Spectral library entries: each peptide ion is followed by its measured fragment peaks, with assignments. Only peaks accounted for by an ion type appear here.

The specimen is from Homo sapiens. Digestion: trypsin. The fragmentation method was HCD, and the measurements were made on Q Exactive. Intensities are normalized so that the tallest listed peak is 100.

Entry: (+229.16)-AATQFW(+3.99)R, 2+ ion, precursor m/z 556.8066
101.071 = 5 (imm. Q),
112.087 = 9 (imm. R-NH3),
120.081 = 49 (imm. F),
158.092 = 19 (y1-NH3),
175.119 = 90 (y1),
230.114 = 12 (TQ internal),
230.170 = 65 (cleaved tag),
273.213 = 19 (a1),
301.151 = 5 (ATQ internal),
301.208 = 29 (b1),
338.150 = 10 (FW(+3.99) internal),
344.250 = 10 (a2),
348.167 = 54 (y2-NH3),
365.194 = 10 (y2),
372.245 = 37 (b2),
445.298 = 7 (a3),
455.282 = 17 (b3-H2O),
473.293 = 54 (b3),
495.236 = 10 (y3-NH3),
512.262 = 7 (y3),
547.802 = 11 (p-H2O++),
548.293 = 5 (p-NH3++),
573.357 = 24 (a4),
583.342 = 18 (b4-H2O),
601.352 = 100 (b4),
640.322 = 9 (y4),
720.426 = 15 (a5),
741.369 = 15 (y5),
748.421 = 28 (b5),
812.406 = 30 (y6),
938.495 = 10 (b6)
Probability correct: 90%

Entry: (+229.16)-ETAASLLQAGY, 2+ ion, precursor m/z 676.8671
101.071 = 8 (imm. Q),
136.076 = 31 (imm. Y),
172.108 = 4 (QA-CO internal),
182.081 = 20 (y1),
200.103 = 6 (QA internal),
230.171 = 9 (cleaved tag),
239.103 = 18 (y2),
242.150 = 11 (LQ internal),
310.140 = 3 (y3),
359.214 = 6 (b1),
420.189 = 6 (y4-H2O),
460.262 = 8 (b2),
503.304 = 3 (a3),
531.299 = 19 (b3),
574.342 = 4 (a4),
602.337 = 33 (b4),
661.374 = 7 (a5),
671.358 = 56 (b5-H2O),
689.369 = 100 (b5),
774.458 = 13 (a6),
784.443 = 33 (b6-H2O),
802.453 = 78 (b6),
887.543 = 3 (a7),
915.537 = 23 (b7),
1043.595 = 4 (b8)
Probability correct: 99%

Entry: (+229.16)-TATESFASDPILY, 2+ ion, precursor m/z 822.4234
120.081 = 53 (imm. F),
136.076 = 16 (imm. Y),
230.170 = 70 (cleaved tag),
295.166 = 13 (y2),
331.218 = 9 (b1),
402.257 = 9 (b2),
503.305 = 11 (b3),
632.348 = 43 (b4),
701.369 = 50 (b5-H2O),
719.380 = 86 (b5),
838.452 = 17 (a6),
866.448 = 48 (b6),
937.488 = 21 (b7),
1006.507 = 31 (b8-H2O),
1024.519 = 18 (b8),
1121.540 = 18 (b9-H2O),
1139.545 = 100 (b9)
Probability correct: 99%